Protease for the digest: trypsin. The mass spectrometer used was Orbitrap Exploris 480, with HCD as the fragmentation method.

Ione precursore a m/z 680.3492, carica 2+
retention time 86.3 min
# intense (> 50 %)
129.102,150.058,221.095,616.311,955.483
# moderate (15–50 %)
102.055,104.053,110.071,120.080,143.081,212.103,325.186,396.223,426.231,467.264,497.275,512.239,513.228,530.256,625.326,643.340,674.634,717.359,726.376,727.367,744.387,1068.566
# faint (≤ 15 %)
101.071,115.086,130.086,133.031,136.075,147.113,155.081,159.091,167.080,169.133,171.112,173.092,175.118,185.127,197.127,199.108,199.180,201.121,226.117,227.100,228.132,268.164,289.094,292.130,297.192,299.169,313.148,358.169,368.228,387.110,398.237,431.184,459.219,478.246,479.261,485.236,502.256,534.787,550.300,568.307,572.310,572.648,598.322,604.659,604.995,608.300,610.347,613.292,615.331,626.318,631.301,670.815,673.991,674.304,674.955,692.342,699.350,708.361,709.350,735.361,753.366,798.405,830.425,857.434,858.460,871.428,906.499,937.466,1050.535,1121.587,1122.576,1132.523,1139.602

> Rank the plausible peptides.
ATGSNVITPGGLAAM [very high, 99%]

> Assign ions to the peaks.
- 104.053: M immonium
- 115.086: int AA-28
- 143.081: int AA
- 150.058: y1
- 155.081: b2-18
- 171.112: int GL
- 173.092: b2
- 185.127: int LA
- 199.108: int TP
- 212.103: b3-18
- 221.095: y2
- 228.132: int GGL
- 292.130: y3
- 299.169: int GGLA
- 313.148: int TPGG
- 325.186: int PGGL
- 358.169: int GSNV
- 396.223: int PGGLA
- 431.184: b5
- 467.264: int PGGLAA
- 513.228: b6-17
- 530.256: b6
- 616.311: y7
- 625.326: b7-18
- 626.318: b7-17
- 643.340: b7
- 699.350: y8-18
- 717.359: y8
- 726.376: b8-18
- 727.367: b8-17
- 744.387: b8
- 937.466: b11-18
- 955.483: b11
- 1068.566: b12
- 1121.587: b13-18
- 1122.576: b13-17
- 1139.602: b13

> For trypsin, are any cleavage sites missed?
No, none.